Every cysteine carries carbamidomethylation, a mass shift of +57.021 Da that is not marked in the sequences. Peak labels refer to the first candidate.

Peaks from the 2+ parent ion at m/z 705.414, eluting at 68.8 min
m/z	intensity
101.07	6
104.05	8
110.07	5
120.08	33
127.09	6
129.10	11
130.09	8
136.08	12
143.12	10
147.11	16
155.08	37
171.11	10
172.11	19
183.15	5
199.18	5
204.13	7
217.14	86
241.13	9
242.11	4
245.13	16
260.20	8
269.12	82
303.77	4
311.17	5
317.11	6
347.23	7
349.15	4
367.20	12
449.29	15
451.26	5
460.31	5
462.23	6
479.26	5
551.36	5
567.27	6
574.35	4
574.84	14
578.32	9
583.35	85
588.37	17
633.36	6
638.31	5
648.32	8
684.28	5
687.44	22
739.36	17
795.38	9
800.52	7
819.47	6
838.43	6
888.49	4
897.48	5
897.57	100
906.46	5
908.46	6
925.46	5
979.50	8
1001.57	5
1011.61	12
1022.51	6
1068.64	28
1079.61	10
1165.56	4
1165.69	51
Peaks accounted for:
* 147.11 = y1
* 260.20 = y2
* 347.23 = y3
* 460.31 = y4
* 588.37 = y5
* 687.44 = y6
* 800.52 = y7
* 897.57 = y8
* 449.29 = y8²⁺
* 1011.61 = y9
* 1068.64 = y10
* 1165.69 = y11
* 583.35 = y11²⁺
* 245.13 = b2
* 129.10 = y1-H2O
* 130.09 = y1-NH3
* 574.35 = y11-H2O²⁺
* 574.84 = y11-NH3²⁺
* 217.14 = a2
* 127.09 = internal-PG-CO
* 155.08 = internal-PG
* 269.12 = internal-PGN
* 479.26 = internal-PGNPL
* 551.36 = internal-PLVQL
* 578.32 = internal-PGNPLV
* 101.07 = Q immonium
* 104.05 = M immonium
What it could be:
  MIPGNPLVQLSLK	99%
Mods: none
Share of listed intensity explained: 70%
Cleavages seen: 11 of 12
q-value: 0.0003
Precursor neutral mass: 1408.813 Da
Stretches of unproven order: M1-I2

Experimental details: Taxon: Actinia fragacea. Sample details: material: nematocysts; extract: SDT buffer protein extract, trypsin digest. Digest: trypsin. Acquisition was done on Q Exactive HF.